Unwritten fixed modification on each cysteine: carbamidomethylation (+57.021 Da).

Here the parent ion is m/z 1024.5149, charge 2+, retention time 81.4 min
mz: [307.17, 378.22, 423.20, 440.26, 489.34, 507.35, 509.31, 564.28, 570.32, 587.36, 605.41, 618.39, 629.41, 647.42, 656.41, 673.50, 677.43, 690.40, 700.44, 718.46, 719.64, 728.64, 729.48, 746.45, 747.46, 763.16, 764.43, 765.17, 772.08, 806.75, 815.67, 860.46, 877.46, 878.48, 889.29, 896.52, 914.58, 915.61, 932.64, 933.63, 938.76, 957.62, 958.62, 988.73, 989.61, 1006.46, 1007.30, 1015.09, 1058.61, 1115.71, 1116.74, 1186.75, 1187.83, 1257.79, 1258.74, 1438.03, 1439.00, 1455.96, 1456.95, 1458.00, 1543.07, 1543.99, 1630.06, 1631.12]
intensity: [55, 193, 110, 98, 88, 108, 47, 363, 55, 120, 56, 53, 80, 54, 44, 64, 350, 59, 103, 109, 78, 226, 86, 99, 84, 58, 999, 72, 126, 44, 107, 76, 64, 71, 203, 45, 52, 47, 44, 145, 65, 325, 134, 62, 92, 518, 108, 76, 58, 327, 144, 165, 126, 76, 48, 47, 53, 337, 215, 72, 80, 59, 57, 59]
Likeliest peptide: GN[Deamidated]VFSSPTAAGTPNKETAGLK - 75%; or GNVFSSPTAAGTPNKETAGLK with an M+1 precursor - 5%
The 1 Da shift has two readings: isotope or deamidation.
Protein: Caldesmon (CALD1, Q05682)
Fragment annotation, assuming the first: 489.34 y_5 or b_5-NH3, 618.39 y_6, 629.41 y_13^2+, 673.50 b_7-NH3, 690.40 b_7, 728.64 y_15^2+ or y_7-H2O, 746.45 y_7, 772.08 y_16^2+, 815.67 y_17^2+, 860.46 y_8, 889.29 y_18^2+, 933.63 b_10, 938.76 y_19^2+, 957.62 y_9, 958.62 y_9 isotope, 1058.61 y_10, 1115.71 y_11, 1116.74 y_11 isotope, 1186.75 y_12, 1187.83 y_12 isotope, 1257.79 y_13, 1258.74 y_13 isotope, 1438.03 y_15-H2O, 1455.96 y_15, 1456.95 y_15 isotope, 1543.07 y_16, 1543.99 y_16 isotope, 1630.06 y_17, 1631.12 y_17 isotope

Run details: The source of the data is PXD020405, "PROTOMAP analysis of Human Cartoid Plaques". Species: Homo sapiens. Sample details: material: carotid atherosclerotic plaque tissue; clinical group: carotid atherosclerosis; method: SDS-PAGE in-gel tryptic digest, label-free LC-MS/MS; fraction: gel band 4. For digestion, trypsin was used. Ion dissociation was performed by CID. Fragment tolerance: 0.5 m/z.